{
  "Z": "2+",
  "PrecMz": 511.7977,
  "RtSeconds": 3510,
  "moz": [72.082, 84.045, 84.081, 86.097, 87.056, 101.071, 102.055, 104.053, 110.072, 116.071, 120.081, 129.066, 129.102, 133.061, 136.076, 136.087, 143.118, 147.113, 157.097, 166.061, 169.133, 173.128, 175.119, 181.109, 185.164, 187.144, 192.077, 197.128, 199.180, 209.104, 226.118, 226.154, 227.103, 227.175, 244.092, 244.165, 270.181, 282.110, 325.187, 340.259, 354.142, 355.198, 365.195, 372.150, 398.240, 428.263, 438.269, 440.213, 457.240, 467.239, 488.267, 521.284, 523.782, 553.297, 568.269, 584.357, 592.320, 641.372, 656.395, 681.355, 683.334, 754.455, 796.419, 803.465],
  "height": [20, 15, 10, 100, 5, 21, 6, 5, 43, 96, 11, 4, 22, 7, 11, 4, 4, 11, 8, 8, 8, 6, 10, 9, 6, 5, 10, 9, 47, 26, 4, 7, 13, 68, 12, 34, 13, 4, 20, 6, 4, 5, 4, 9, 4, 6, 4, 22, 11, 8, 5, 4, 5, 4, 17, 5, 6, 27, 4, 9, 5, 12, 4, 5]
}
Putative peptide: IIIPVQDQP - good
PTMs: none
Formula: C47H79N11O14
Backbone bonds with an ion: 3 of 8
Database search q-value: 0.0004
Source protein: Uncharacterized protein (Pden_3850, A1B8S2)
Position in protein: 121-129
Protein's organism: Paracoccus denitrificans
Peak labels: 116.071 (y1), 683.334 (y6), 796.419 (y7), 227.175 (b2), 340.259 (b3), 226.118 (y2-H2O), 227.103 (y2-NH3), 568.269 (y5-H2O), 199.180 (a2), 169.133 (int(PV-CO)), 197.128 (int(PV)), 244.092 (int(QD)), 325.187 (int(PVQ)), 372.150 (int(QDQ)), 438.269 (int(IPVQ)), 440.213 (int(PVQD)), 72.082 (V immonium), 84.045 (Q-NH3 immonium), 86.097 (L/I immonium), 101.071 (Q immonium)

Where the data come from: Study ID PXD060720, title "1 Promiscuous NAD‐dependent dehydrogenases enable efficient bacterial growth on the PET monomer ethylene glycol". Sample origin: Paracoccus denitrificans SD1. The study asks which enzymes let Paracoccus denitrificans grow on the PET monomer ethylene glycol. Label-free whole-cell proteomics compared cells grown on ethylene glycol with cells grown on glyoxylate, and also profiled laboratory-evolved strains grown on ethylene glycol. Conditions of this sample: material: cells. Cleavage enzyme: trypsin. Acquisition details: instrument Orbitrap Exploris 480, fragmentation HCD.